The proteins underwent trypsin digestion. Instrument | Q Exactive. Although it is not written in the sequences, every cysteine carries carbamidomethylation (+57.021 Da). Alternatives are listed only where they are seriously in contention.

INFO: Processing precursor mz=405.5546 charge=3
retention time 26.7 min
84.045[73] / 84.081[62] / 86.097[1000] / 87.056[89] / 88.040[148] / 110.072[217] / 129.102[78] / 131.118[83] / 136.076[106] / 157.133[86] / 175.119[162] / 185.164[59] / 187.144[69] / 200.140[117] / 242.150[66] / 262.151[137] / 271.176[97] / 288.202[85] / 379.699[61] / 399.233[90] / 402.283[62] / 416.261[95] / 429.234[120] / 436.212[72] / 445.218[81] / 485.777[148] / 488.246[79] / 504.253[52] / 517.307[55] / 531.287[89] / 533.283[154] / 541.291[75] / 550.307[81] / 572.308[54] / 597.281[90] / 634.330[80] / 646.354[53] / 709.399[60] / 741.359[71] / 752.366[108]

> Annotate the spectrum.
175.119 [y1 +R], 288.202 [y2 +I], 416.261 [y3 +Q], 531.287 [y4 +D], 572.308 [y9²⁺], 271.176 [y2-NH3], 399.233 [y3-NH3], 157.133 [a2], 84.045 [imm(E-H2O)], 86.097 [imm(L/I)], 88.040 [imm(D)]

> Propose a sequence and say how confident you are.
ALREVDDQIR
P(correct): 0.99

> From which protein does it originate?
Glucosidase 2 subunit beta (prkcsh, A0A8P4GI38), residues 400 to 409.

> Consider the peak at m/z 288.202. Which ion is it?
m/z 288.202 is identified as y2, representing the last 2 residues (IR), charge 1+.